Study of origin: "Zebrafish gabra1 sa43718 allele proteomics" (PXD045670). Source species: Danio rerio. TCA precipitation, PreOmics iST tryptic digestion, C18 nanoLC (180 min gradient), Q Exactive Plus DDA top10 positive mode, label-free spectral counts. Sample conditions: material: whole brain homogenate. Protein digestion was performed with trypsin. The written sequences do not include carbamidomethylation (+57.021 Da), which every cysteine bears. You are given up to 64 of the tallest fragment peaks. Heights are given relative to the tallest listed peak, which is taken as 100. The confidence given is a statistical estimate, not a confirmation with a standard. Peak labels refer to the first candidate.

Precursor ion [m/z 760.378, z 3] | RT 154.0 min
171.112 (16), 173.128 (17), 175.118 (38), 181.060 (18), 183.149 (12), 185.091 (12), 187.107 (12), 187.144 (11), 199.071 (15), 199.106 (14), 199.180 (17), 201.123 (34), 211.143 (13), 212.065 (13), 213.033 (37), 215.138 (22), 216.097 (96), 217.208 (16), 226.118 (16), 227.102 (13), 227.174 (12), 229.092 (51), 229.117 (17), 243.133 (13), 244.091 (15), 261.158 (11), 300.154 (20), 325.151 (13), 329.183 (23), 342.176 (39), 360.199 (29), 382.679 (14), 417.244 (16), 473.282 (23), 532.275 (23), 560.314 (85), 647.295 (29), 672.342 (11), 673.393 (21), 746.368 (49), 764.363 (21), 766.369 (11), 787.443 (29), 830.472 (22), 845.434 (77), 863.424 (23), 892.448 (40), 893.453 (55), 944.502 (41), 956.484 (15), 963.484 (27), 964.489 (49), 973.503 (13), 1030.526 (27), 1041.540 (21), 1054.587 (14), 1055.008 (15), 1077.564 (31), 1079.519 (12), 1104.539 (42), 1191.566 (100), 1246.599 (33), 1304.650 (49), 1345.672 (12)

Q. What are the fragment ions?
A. {"175.118": "y1 +R", "360.199": "y3 +GQ", "473.282": "y4 +L", "560.314": "y5 +S", "673.393": "y6 +L", "787.443": "y7 +N", "973.503": "y9 +GE", "1030.526": "y10 +G", "1246.599": "y12 +SE", "1345.672": "y13 +V", "1055.008": "y20²⁺", "171.112": "b2 +GL", "956.484": "y9-NH3", "244.091": "int(EGG)", "300.154": "int(GLE)"}

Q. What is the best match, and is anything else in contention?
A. GLPTGLEHEVSEGGENLSLGQR
Estimated confidence: secure

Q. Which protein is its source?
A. Canalicular multispecific organic anion transporter 1 (abcc2, F1DB26), residues 1439 to 1460.